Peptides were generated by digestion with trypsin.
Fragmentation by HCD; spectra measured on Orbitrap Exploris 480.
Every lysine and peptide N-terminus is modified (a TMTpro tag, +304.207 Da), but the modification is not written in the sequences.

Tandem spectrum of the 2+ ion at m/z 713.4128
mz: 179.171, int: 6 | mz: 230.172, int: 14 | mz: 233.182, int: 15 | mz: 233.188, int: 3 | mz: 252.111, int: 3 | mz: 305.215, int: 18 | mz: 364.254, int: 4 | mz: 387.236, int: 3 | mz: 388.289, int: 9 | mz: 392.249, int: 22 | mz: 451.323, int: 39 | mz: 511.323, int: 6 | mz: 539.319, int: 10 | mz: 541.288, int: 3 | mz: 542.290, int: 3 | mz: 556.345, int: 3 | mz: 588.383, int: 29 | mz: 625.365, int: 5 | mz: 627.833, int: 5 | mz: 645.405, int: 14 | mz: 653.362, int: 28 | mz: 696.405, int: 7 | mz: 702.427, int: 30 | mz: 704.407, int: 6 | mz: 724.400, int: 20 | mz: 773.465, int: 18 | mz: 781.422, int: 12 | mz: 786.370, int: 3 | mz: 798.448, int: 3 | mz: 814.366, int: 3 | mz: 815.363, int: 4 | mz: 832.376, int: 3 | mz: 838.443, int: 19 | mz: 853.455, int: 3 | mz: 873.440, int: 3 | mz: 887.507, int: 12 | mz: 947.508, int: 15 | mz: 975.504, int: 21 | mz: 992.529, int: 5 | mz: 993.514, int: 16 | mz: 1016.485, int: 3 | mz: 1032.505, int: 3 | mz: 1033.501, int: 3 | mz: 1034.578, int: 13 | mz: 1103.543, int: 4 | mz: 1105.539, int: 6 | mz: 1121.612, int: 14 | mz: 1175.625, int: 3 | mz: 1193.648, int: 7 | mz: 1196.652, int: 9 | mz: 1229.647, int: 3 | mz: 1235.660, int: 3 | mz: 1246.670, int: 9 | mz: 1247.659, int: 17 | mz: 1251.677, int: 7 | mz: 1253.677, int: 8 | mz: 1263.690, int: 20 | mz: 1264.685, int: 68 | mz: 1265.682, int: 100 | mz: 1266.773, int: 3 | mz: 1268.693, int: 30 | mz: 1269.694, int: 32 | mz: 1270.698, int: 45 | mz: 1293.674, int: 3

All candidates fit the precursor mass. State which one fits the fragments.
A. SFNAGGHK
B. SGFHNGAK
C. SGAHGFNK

A.

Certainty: 0.99
Explained peaks: 451.323 -> y1, 588.383 -> y2, 645.405 -> y3, 702.427 -> y4, 773.465 -> y5, 387.236 -> y5 2+, 887.507 -> y6, 1034.578 -> y7, 392.249 -> b1, 539.319 -> b2, 653.362 -> b3, 724.400 -> b4, 781.422 -> b5, 838.443 -> b6, 975.504 -> b7, 364.254 -> a1, 511.323 -> a2, 625.365 -> a3, 696.405 -> a4, 947.508 -> a7, 704.407 -> parent-H2O 2+, 252.111 -> internal GGH, 305.215 -> intact tag